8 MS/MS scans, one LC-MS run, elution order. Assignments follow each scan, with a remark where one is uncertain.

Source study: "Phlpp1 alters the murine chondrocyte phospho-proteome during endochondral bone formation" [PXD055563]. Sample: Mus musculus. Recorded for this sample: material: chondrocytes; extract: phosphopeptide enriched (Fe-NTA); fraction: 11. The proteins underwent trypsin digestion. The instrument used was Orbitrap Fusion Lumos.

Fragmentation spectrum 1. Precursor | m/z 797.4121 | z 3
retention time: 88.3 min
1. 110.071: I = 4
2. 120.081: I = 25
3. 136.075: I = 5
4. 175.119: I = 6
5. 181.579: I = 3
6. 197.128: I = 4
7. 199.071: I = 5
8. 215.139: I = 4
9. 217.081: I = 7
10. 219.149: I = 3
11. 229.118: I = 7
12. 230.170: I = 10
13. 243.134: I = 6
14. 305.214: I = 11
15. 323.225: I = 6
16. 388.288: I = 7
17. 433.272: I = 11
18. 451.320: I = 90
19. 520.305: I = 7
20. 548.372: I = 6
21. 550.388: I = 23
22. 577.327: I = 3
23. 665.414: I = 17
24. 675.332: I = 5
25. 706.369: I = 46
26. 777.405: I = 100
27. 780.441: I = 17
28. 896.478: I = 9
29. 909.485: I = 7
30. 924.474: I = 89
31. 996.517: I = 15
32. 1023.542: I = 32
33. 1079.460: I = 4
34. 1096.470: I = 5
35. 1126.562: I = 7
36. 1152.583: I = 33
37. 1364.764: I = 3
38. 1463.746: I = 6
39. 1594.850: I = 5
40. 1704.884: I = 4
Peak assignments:
m/z 120.081: imm. F
m/z 199.071: int ES-H2O
m/z 215.139: int EL-CO
m/z 217.081: int ES
m/z 229.118: int VE
m/z 243.134: int EL
m/z 305.214: tag ion
m/z 433.272: b1
m/z 451.320: y1
m/z 520.305: b2
m/z 550.388: y2
m/z 577.327: b3
m/z 665.414: y3
m/z 706.369: b4
m/z 777.405: b5
m/z 780.441: y4
m/z 896.478: a6
m/z 909.485: y5
m/z 924.474: b6
m/z 996.517: y6
m/z 1023.542: b7
m/z 1152.583: b8
ID: (tmtpro)-QSGEAFVELESEDDVK(tmtpro) 0.99
PTMs: a TMTpro tag on the N-terminus and a TMTpro tag on K16
Cleavages seen: 14 of 15
Observed mass: 2389.214 Da
Residues the ladder does not order: L9-E10

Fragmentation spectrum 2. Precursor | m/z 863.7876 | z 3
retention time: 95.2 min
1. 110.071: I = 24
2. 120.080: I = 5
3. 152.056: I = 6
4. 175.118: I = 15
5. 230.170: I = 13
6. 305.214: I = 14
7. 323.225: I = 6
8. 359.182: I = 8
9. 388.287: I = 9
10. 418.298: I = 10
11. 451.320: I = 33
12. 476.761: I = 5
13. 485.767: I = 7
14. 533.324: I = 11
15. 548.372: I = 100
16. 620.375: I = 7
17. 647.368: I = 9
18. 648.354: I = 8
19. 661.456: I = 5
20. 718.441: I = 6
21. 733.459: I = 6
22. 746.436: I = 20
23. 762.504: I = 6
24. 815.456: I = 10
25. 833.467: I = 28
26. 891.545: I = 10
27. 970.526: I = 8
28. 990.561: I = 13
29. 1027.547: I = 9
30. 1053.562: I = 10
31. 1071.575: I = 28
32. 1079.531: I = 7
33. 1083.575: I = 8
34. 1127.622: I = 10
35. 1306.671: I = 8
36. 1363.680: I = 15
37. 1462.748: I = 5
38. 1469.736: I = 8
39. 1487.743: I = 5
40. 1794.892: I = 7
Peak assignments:
m/z 110.071: imm. H
m/z 305.214: tag ion
m/z 418.298: b1
m/z 451.320: y1
m/z 476.761: b6-H2O++
m/z 485.767: b6++
m/z 533.324: b2
m/z 548.372: y2
m/z 647.368: b3
m/z 661.456: y3
m/z 718.441: a4
m/z 746.436: b4
m/z 762.504: y4
m/z 815.456: b5-H2O
m/z 833.467: b5
m/z 891.545: y5
m/z 970.526: b6
m/z 1053.562: b7-H2O
m/z 1071.575: b7
m/z 1487.743: b11-H3PO4
ID: (tmtpro)-LDNVSHTPSS(ph)YIETLPK(tmtpro) 0.45; or (tmtpro)-LDNVSHTPS(ph)SYIETLPK(tmtpro) 0.45
These differ only in where the modification sits.
Observed mass: 2588.341 Da

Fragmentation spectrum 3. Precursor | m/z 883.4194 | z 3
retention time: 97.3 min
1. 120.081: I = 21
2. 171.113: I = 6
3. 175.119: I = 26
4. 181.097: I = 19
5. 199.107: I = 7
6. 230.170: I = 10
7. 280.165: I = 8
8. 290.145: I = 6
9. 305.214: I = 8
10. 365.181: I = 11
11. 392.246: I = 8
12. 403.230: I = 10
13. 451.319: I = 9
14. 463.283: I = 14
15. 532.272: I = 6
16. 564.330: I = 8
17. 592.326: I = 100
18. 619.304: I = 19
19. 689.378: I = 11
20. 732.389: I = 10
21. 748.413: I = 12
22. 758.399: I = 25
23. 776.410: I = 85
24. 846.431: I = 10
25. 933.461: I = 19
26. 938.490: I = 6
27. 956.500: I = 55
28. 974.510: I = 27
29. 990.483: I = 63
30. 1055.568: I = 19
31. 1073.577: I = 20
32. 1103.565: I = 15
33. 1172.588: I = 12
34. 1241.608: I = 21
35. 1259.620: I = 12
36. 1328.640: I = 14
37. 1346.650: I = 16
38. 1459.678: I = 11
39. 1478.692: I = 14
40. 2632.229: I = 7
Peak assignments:
m/z 171.113: int LG
m/z 175.119: y1
m/z 181.097: int PT-H2O
m/z 199.107: int PT
m/z 290.145: y2
m/z 305.214: tag ion
m/z 392.246: b1
m/z 403.230: y3
m/z 463.283: b2
m/z 532.272: y4
m/z 564.330: a3
m/z 592.326: b3
m/z 619.304: y5
m/z 689.378: b4
m/z 732.389: y6
m/z 748.413: a5
m/z 758.399: b5-H2O
m/z 776.410: b5
m/z 846.431: y7
m/z 933.461: y8
m/z 956.500: b7-H2O
m/z 974.510: b7
m/z 990.483: y9
m/z 1055.568: b8-H2O
m/z 1073.577: b8
m/z 1103.565: y10
m/z 1172.588: y11-H3PO4
m/z 1259.620: y12-H3PO4
m/z 1346.650: y13-H3PO4
ID: (tmtpro)-SAEPSPTVMSSS(ph)LGSNLSELDR 0.85; or (tmtpro)-SAEPSPTVMSS(ph)SLGSNLSELDR 0.10
These differ only in where the modification sits.
PTMs: a TMTpro tag on the N-terminus and phosphorylation on S12
Cleavages seen: 17 of 21
Observed mass: 2647.236 Da
Residues the ladder does not order: P6-T7, M9-S12

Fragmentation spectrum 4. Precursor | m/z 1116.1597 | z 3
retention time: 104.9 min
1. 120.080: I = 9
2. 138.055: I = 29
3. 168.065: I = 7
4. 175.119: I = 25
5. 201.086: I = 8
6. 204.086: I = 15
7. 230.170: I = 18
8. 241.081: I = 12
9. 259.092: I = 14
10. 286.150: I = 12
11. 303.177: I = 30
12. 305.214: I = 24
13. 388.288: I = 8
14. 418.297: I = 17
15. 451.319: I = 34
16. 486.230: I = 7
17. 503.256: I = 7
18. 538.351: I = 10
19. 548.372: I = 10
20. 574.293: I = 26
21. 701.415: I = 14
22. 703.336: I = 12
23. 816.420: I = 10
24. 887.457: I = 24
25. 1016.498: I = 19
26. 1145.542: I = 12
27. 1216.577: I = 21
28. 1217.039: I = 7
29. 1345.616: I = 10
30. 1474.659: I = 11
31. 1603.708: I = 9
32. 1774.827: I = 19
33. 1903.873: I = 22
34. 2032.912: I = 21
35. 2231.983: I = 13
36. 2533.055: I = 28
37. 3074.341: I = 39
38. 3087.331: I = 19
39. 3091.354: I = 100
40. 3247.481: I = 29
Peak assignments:
m/z 175.119: y1
m/z 201.086: int EA
m/z 241.081: int EE-H2O
m/z 259.092: int EE
m/z 286.150: y2-NH3
m/z 303.177: y2
m/z 305.214: tag ion
m/z 418.297: b1
m/z 486.230: y4-NH3
m/z 503.256: y4
m/z 574.293: y5
m/z 703.336: y6
m/z 816.420: y7
m/z 887.457: y8
m/z 1016.498: y9
m/z 1145.542: y10
m/z 1216.577: y11
m/z 1217.039: b18-H3PO4++
m/z 1345.616: y12
m/z 1474.659: y13
m/z 1603.708: y14
m/z 1774.827: b12-H3PO4
m/z 1903.873: b13-H3PO4
m/z 2032.912: b14-H3PO4
ID: (tmtpro)-ILS(ph)DREEEEEEEEEAEEALEAAEQR 0.99
PTMs: a TMTpro tag on the N-terminus and phosphorylation on S3
Cleavages seen: 14 of 24
Observed mass: 3345.457 Da
Residues the ladder does not order: L2-E11, A22-E23

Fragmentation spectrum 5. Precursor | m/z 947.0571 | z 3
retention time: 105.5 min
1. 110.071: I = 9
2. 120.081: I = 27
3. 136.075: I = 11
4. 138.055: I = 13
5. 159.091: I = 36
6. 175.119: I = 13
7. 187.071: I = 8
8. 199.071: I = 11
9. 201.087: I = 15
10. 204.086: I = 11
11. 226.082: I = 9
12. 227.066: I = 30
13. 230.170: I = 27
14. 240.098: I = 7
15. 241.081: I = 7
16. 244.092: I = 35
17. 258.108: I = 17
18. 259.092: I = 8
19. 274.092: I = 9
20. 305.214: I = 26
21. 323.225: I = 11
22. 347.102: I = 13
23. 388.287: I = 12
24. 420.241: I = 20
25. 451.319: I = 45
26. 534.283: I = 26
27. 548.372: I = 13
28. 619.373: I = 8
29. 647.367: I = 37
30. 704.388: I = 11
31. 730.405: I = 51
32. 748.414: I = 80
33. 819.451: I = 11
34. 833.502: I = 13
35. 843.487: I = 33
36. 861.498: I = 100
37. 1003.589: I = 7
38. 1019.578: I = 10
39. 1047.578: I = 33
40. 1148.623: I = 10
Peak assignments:
m/z 159.091: imm. W
m/z 187.071: int GE
m/z 201.087: int AE
m/z 240.098: int AGE-H2O
m/z 241.081: int EE-H2O
m/z 244.092: y2-H2O
m/z 258.108: int AGE
m/z 259.092: int EE
m/z 305.214: tag ion
m/z 347.102: int C(cam)DA
m/z 420.241: b1
m/z 534.283: b2
m/z 619.373: a3
m/z 647.367: b3
m/z 730.405: b4-H2O
m/z 748.414: b4
m/z 833.502: a5
m/z 843.487: b5-H2O
m/z 861.498: b5
m/z 1019.578: a6
m/z 1047.578: b6
m/z 1148.623: b7
ID: (tmtpro)-DNLTLWTS(ph)DSAGEEC(cam)DAAEGAEN 0.45; or (tmtpro)-DNLTLWTSDS(ph)AGEEC(cam)DAAEGAEN 0.45
These differ only in where the modification sits.
Observed mass: 2838.149 Da

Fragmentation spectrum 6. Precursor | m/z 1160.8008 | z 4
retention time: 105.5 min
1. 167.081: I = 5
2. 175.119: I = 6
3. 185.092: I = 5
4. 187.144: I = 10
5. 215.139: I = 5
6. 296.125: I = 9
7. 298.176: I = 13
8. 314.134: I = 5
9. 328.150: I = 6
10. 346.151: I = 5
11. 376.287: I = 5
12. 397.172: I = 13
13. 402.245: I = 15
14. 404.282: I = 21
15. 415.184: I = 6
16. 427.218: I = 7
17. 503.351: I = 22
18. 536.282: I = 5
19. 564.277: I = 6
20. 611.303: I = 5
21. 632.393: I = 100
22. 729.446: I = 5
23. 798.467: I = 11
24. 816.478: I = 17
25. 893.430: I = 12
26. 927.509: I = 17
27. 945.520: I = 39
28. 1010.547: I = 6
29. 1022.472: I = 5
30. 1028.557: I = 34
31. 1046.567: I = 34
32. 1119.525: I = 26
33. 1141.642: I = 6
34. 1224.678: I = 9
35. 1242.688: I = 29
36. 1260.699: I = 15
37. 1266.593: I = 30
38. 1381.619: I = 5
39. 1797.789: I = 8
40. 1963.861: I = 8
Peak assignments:
m/z 167.081: int PS-H2O
m/z 175.119: y1
m/z 185.092: int PS
m/z 187.144: int TL-CO
m/z 215.139: int TL
m/z 296.125: int EPS-H2O
m/z 314.134: int EPS
m/z 328.150: int ETP
m/z 376.287: a1
m/z 402.245: y3
m/z 404.282: b1
m/z 415.184: int PSET
m/z 427.218: int PTEV
m/z 503.351: b2
m/z 564.277: int PTEVH
m/z 632.393: b3
m/z 729.446: b4
m/z 798.467: b5-H2O
m/z 816.478: b5
m/z 893.430: y8
m/z 927.509: b6-H2O
m/z 945.520: b6
m/z 1022.472: y9
m/z 1028.557: b7-H2O
m/z 1046.567: b7
m/z 1119.525: y10
m/z 1141.642: b8-H2O
m/z 1242.688: b9-H2O
m/z 1260.699: b9
m/z 1266.593: y11
m/z 1381.619: y12
m/z 1797.789: y16
m/z 1963.861: y18-H3PO4
ID: (tmtpro)-VVEPSETLTIVSETPTEVHPEPS(ph)PSTMDFPESSTTDVQR 0.70; or (tmtpro)-VVEPSETLTIVSET(ph)PTEVHPEPSPSTMDFPESSTTDVQR 0.10
These differ only in where the modification sits.
Observed mass: 4639.174 Da

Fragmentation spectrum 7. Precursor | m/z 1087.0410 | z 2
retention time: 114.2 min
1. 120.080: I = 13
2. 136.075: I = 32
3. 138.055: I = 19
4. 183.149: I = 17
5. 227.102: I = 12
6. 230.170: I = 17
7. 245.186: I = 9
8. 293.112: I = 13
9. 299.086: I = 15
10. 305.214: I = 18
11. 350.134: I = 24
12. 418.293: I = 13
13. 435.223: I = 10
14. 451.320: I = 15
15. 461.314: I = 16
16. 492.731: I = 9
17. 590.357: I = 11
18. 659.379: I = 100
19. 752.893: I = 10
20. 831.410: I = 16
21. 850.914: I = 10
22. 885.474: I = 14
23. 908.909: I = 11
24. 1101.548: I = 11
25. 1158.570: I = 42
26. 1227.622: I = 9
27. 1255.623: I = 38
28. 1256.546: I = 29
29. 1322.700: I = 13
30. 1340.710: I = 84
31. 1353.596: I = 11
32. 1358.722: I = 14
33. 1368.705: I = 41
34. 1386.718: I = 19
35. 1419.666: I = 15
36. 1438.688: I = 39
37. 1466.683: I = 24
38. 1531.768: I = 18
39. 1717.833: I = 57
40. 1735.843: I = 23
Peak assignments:
m/z 136.075: imm. Y
m/z 227.102: int PE
m/z 245.186: y2
m/z 293.112: int YE
m/z 305.214: tag ion
m/z 350.134: int YEG
m/z 461.314: b1
m/z 590.357: b2
m/z 659.379: b3-H3PO4
m/z 885.474: b5-H3PO4
m/z 1101.548: b7-H3PO4
m/z 1158.570: b8-H3PO4
m/z 1255.623: b9-H3PO4
m/z 1256.546: b8
m/z 1353.596: b9
m/z 1368.705: b10-H3PO4
m/z 1438.688: a10
m/z 1466.683: b10
m/z 1531.768: b11-H3PO4
m/z 1717.833: b13-H3PO4
ID: (tmtpro)-RES(ph)PESEGPIYEGLIL 0.98
PTMs: a TMTpro tag on the N-terminus and phosphorylation on S3
Cleavages seen: 6 of 15
Observed mass: 2172.067 Da
Residues the ladder does not order: S3-G8, Y11-L14

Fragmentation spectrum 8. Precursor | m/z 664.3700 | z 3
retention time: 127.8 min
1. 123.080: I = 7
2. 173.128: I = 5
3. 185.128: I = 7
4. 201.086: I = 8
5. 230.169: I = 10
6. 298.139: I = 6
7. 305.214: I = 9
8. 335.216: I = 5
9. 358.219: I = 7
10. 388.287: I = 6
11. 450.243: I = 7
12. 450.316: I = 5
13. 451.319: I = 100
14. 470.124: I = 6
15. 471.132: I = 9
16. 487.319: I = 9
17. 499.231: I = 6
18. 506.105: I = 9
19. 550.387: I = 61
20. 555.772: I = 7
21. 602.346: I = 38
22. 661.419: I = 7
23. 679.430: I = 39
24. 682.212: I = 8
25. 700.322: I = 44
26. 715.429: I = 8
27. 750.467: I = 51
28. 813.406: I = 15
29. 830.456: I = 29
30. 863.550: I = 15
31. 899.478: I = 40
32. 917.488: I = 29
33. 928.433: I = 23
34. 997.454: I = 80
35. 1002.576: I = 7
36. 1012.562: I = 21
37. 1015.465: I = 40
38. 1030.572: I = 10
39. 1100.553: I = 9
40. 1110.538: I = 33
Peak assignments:
m/z 185.128: int IA
m/z 201.086: int AE
m/z 305.214: tag ion
m/z 451.319: y1
m/z 487.319: b2-H3PO4
m/z 550.387: y2
m/z 602.346: b3-H3PO4
m/z 661.419: y3-H2O
m/z 679.430: y3
m/z 700.322: b3
m/z 715.429: b4-H3PO4
m/z 750.467: y4
m/z 813.406: b4
m/z 830.456: b5-H3PO4
m/z 863.550: y5
m/z 917.488: b6-H3PO4
m/z 928.433: b5
m/z 997.454: b6-H2O
m/z 1015.465: b6
m/z 1030.572: b7-H3PO4
m/z 1110.538: b7-H2O
ID: (tmtpro)-S(ph)LDLDSIIAEVK(tmtpro) 0.99
PTMs: a TMTpro tag on the N-terminus, phosphorylation on S1 and a TMTpro tag on K12
Cleavages seen: 9 of 11
Observed mass: 1990.088 Da
Residues the ladder does not order: S1-D3